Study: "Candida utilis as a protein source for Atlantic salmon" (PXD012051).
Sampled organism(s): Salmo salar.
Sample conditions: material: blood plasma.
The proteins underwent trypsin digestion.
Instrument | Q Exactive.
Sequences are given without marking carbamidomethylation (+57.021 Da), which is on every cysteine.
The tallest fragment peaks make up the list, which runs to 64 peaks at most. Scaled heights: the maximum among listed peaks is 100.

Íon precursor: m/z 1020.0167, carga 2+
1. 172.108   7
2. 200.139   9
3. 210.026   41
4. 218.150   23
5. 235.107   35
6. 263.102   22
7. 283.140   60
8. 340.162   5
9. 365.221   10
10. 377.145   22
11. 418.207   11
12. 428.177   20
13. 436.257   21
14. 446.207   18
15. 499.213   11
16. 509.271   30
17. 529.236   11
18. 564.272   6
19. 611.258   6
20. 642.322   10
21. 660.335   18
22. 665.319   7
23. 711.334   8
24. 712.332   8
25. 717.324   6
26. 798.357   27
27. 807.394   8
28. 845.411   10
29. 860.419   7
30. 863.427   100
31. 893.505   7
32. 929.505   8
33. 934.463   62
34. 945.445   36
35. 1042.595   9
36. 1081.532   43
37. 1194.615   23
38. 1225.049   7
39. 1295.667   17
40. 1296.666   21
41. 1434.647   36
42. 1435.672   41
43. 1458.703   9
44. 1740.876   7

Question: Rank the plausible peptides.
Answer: LGQPGQYTLFAPTNDAFAK (prob. 99%)

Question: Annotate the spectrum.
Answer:
* 218.150 = y2
* 365.221 = y3
* 436.257 = y4
* 665.319 = y6
* 863.427 = y8
* 934.463 = y9
* 1081.532 = y10
* 1194.615 = y11
* 1295.667 = y12
* 1740.876 = y16
* 845.411 = b8
* 200.139 = y2-H2O
* 564.272 = b6-NH3
* 283.140 = int GQP
* 340.162 = int GQPG
* 428.177 = int PTND
* 446.207 = int PGQY
* 499.213 = int PTNDA
* 660.335 = int PGQYTL
* 1296.666 = y12+i

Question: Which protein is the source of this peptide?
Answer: Periostin isoform X1 (LOC106612876, A0A1S3T049), residues 267 to 285; the same sequence is also encoded elsewhere (other genes: 1).

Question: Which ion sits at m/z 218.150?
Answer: Assignment for m/z 218.150: y2, i.e. the last 2 residues (AK), charge 1+.

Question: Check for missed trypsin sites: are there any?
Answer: No missed sites.